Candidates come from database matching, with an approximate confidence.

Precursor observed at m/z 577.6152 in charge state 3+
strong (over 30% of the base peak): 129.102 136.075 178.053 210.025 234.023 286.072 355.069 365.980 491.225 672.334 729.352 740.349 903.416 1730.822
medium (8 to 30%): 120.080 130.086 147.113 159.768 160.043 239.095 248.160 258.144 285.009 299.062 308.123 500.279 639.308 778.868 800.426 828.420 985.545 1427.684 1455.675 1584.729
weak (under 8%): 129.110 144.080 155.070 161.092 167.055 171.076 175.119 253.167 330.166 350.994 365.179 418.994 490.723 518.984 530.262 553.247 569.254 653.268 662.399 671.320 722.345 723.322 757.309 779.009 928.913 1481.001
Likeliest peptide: no peptide assigned
Observed mass: 1729.824 Da

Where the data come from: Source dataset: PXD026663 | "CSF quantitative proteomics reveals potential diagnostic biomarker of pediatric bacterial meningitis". The biological source of the sample is Homo sapiens. Sample conditions: material: cerebrospinal fluid. The sample was digested using trypsin. MS/MS acquired on Q Exactive. Fragments with a clear isotope pattern were recalculated as singly charged ions.